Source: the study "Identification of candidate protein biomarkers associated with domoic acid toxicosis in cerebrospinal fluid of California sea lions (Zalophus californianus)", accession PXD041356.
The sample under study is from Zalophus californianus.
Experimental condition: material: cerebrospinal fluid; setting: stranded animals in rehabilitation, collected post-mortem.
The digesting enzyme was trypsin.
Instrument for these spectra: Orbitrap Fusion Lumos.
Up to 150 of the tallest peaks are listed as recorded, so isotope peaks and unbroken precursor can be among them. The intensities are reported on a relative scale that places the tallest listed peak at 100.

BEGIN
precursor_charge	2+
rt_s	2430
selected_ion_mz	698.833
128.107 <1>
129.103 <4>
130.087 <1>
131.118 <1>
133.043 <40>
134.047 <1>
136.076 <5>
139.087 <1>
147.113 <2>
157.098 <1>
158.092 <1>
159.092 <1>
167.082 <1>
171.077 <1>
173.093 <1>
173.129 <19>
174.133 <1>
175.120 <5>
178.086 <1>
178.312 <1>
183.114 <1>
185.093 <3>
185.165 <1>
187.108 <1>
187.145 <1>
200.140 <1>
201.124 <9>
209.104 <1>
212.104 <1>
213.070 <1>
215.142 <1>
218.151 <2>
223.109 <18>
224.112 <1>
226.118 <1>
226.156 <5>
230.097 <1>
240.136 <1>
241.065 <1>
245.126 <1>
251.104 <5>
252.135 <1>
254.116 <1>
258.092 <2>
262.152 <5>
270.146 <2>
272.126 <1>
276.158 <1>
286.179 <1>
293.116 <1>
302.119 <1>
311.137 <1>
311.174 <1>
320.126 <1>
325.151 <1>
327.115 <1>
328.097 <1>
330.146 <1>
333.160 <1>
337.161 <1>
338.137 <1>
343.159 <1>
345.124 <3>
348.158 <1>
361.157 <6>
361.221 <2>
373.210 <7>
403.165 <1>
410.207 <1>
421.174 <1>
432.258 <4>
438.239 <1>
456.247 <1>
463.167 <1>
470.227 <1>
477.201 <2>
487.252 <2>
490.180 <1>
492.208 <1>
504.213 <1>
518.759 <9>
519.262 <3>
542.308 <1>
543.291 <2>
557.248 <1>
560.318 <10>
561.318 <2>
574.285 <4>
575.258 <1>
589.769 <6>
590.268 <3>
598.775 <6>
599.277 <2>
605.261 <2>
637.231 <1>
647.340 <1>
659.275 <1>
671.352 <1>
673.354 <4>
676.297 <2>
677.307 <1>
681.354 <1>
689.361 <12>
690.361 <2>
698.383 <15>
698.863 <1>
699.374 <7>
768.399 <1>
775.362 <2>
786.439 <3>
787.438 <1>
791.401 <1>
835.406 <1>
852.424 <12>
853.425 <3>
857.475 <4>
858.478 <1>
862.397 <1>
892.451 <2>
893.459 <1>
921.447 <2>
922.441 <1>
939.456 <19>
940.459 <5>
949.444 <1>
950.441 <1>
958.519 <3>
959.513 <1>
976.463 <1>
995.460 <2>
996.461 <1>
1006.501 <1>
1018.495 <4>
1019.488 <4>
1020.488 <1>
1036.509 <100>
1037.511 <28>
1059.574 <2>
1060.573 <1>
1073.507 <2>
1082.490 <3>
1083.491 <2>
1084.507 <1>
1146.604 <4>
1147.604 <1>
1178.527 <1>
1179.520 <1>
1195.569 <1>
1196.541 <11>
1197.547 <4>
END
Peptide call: SLC[Carbamidomethyl]PSYEQAVSR (firm, 99%)
Explained intensity: 75%
Bond coverage: 10 of 11
Protein: Carbonic anhydrase (CA2, A0A6J2EHZ4)
Location: 46-57
Species: Zalophus californianus
Residues whose order the peaks leave open: S1-L2
Peak identities:
| m/z | ion |
|---|---|
| 133.043 | immonium C(cam) |
| 134.047 | immonium C(cam) isotope |
| 136.076 | immonium Y |
| 157.098 | internal PS-CO |
| 158.092 | y1-NH3+ |
| 167.082 | internal PS-H2O |
| 173.129 | a2+ |
| 174.133 | a2+ isotope |
| 175.120 | y1+ |
| 183.114 | b2-H2O+ |
| 185.093 | internal PS |
| 187.108 | internal VS |
| 201.124 | b2+ |
| 223.109 | internal SY-CO |
| 224.112 | internal SY-CO isotope |
| 230.097 | internal C[Carbamidomethyl]P-CO |
| 245.126 | y2-NH3+ |
| 251.104 | internal SY |
| 258.092 | internal C[Carbamidomethyl]P |
| 262.152 | y2+ |
| 293.116 | internal YE |
| 327.115 | internal C[Carbamidomethyl]PS-H2O |
| 330.146 | internal PSY-H2O |
| 333.160 | a3+ |
| 345.124 | internal C[Carbamidomethyl]PS |
| 348.158 | internal PSY |
| 361.157 | b3+ |
| 361.221 | y3+ |
| 403.165 | internal YEQ-H2O |
| 421.174 | internal YEQ |
| 432.258 | y4+ |
| 470.227 | y8++ |
| 477.201 | internal PSYE |
| 492.208 | internal YEQA |
| 518.759 | y9++ |
| 519.262 | y9++ isotope |
| 542.308 | y5-H2O+ |
| 543.291 | y5-NH3+ |
| 560.318 | y5+ |
| 561.318 | y5+ isotope |
| 589.769 | y10-H2O++ |
| 590.268 | y10-H2O++ isotope |
| 598.775 | y10++ |
| 599.277 | y10++ isotope |
| 605.261 | internal PSYEQ |
| 671.352 | y6-H2O+ |
| 676.297 | internal PSYEQA |
| 677.307 | internal PSYEQA isotope |
| 689.361 | y6+ |
| 690.361 | y6+ isotope |
| 835.406 | y7-NH3+ |
| 852.424 | y7+ |
| 853.425 | y7+ isotope |
| 921.447 | y8-H2O+ |
| 939.456 | y8+ |
| 940.459 | y8+ isotope |
| 1018.495 | y9-H2O+ |
| 1019.488 | y9-NH3+ |
| 1020.488 | y9-NH3+ isotope |
| 1036.509 | y9+ |
| 1037.511 | y9+ isotope |
| 1178.527 | y10-H2O+ |
| 1179.520 | y10-NH3+ |
| 1196.541 | y10+ |
| 1197.547 | y10+ isotope |